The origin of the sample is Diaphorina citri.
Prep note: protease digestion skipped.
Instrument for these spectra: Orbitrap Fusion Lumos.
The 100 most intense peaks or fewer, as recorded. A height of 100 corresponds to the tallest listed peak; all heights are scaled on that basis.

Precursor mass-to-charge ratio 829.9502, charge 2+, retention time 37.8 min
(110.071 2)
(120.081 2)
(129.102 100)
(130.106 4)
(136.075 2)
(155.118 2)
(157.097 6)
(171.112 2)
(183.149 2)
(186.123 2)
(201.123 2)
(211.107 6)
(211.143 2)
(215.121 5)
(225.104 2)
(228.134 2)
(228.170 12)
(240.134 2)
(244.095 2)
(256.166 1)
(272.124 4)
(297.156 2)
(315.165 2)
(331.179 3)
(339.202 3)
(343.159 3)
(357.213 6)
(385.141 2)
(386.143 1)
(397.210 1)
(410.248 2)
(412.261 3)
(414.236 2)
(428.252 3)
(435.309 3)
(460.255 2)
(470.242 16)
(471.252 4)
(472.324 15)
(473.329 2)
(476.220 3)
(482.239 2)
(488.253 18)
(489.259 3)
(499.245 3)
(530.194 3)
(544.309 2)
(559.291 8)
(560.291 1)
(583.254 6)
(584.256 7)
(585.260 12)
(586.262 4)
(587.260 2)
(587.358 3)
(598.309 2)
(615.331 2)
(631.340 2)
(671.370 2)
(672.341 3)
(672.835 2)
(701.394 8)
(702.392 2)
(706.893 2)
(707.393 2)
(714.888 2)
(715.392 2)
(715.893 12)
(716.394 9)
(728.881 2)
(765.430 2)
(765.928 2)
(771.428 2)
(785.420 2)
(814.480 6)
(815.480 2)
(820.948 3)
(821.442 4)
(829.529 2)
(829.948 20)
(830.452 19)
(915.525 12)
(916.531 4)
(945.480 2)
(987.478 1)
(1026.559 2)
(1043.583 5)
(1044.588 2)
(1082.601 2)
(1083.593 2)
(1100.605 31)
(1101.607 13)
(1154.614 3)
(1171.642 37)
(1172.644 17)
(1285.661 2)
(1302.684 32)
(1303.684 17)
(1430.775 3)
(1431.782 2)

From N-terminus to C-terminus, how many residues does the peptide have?
15 residues.

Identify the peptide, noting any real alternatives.
[Acetyl]-SVKMAGQTINDRLLA, very high, 99%

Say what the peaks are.
  472.324 y4
  701.394 y6
  814.480 y7
  915.525 y8
  1043.583 y9
  1100.605 y10
  1171.642 y11
  1302.684 y12
  1430.775 y13
  715.893 y13^2+
  765.430 y14^2+
  357.213 b3
  488.253 b4
  559.291 b5
  672.341 b12^2+
  728.881 b13^2+
  785.420 b14^2+
  1026.559 y9-NH3
  1082.601 y10-H2O
  1154.614 y11-NH3
  1285.661 y12-NH3
  706.893 y13-H2O^2+
  211.107 b2-H2O
  339.202 b3-H2O
  470.242 b4-H2O
  201.123 a2
  460.255 a4
  820.948 precursor-H2O^2+
  821.442 precursor-NH3^2+
  829.948 precursor^2+
  228.134 internal-IN
  228.170 internal-VK
  331.179 internal-KMA
  343.159 internal-IND
  473.329 y4 iso1
  489.259 b4 iso1
  560.291 b5 iso1
  702.392 y6 iso1
  707.393 y13-H2O^2+ iso1
  716.394 y13^2+ iso1
  765.928 y14^2+ iso1
  815.480 y7 iso1
  830.452 precursor^2+ iso1
  916.531 y8 iso1
  1044.588 y9 iso1
  1101.607 y10 iso1
  1172.644 y11 iso1
  1303.684 y12 iso1
  1431.782 y13 iso1